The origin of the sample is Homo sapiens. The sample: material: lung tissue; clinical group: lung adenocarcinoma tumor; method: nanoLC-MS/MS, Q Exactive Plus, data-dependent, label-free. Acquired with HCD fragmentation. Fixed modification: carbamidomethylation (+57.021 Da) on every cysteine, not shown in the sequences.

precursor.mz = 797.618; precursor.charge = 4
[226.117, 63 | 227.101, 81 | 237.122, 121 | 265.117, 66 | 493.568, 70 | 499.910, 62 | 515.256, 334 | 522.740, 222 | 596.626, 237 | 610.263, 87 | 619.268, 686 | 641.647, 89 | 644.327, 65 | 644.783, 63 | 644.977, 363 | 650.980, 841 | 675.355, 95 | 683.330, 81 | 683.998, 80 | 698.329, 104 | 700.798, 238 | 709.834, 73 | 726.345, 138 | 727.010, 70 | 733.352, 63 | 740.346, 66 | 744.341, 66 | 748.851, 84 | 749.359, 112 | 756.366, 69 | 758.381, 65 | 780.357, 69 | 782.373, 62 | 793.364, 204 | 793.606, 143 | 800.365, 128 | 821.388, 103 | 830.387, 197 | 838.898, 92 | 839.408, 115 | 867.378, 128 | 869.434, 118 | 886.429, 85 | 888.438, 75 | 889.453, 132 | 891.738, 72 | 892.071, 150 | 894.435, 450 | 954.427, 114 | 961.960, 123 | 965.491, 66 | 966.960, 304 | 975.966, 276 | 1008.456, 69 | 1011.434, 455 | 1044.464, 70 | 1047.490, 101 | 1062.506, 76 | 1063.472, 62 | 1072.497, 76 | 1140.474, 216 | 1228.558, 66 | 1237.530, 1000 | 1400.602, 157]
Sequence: SVGRDEREDITHTYKYPEGSSEEREAF
Confidence: very strong, 99%
Other candidates: none
Mods: none
Chemical formula: C135H203N39O51
Theoretical neutral mass: 3186.4490 Da
Share of listed intensity explained: 72%
Protein match: Protein-glutamine gamma-glutamyltransferase 2 (TGM2, P21980)
Location: 430-456
Organism: Homo sapiens
Precursor neutral mass: 3186.443 Da
Stretches of unproven order: S1-D5, E6-D9, I10-H12, G19-S20, E22-E25, A26-F27
Peak annotations: y2 (237.122) | y6 (780.357) | y7 (867.378) | y9 (1011.434) | y10 (1140.474) | y11 (1237.530) | y11(2+) (619.268) | y12 (1400.602) | y12(2+) (700.798) | y18(2+) (1072.497) | y22(3+) (891.738) | b5 (515.256) | b9 (1044.464) | b9(2+) (522.740) | b12(2+) (698.329) | b13(2+) (748.851) | b14(2+) (830.387) | b15(2+) (894.435) | b15(3+) (596.626) | b16(2+) (975.966) | b16(3+) (650.980) | b17(3+) (683.330) | b18(3+) (726.345) | y11-H2O(2+) (610.263) | b3-H2O (226.117) | b13-NH3(2+) (740.346) | b14-H2O(2+) (821.388) | b16-H2O(2+) (966.960) | prec-NH3(4+) (793.364) | int(PE) (227.101) | int(TY) (265.117) | b13(2+) M+1 (749.359) | y22(3+) M+1 (892.071)